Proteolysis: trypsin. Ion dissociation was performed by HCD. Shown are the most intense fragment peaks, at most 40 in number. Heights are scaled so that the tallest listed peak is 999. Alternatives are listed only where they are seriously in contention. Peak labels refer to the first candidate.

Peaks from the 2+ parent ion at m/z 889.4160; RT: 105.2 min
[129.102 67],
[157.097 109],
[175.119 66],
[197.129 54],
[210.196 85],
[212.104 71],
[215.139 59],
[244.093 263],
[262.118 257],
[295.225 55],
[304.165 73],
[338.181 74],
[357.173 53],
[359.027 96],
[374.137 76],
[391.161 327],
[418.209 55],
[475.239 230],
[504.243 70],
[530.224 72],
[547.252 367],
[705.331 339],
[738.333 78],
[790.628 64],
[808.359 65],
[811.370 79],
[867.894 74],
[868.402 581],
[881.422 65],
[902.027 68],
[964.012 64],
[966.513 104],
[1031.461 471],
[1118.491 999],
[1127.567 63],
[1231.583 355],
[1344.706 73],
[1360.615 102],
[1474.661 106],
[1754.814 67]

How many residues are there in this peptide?
Residues: 13.

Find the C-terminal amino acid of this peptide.
Arginine (R)

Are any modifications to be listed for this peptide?
Reportable modification: yes; carbamylation on the N-terminus.

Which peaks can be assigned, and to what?
129.10 a1; 157.10 b1; 175.12 y1; 244.09 int(NE); 262.12 int(FN); 304.17 b2; 338.18 y2; 391.16 int(FNE); 418.21 b3; 475.24 y3; 504.24 int(FNEL); 530.22 b4-NH3; 547.25 b4; 705.33 y5; 811.37 y12(2+); 868.40 y6; 1031.46 y7; 1118.49 y8; 1231.58 y9; 1360.62 y10; 1474.66 y11

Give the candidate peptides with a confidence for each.
[+43.0058]-LFNELSYYTEHYR
ID confidence: almost certain, 99%
Alternatives: none in contention

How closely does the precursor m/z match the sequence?
Calculated m/z: 889.4127; error: +3.8 ppm.

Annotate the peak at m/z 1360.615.
Identity of m/z 1360.615: y10 - the last 10 residues (ELSYYTEHYR), charge 1+.

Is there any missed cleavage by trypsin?
No.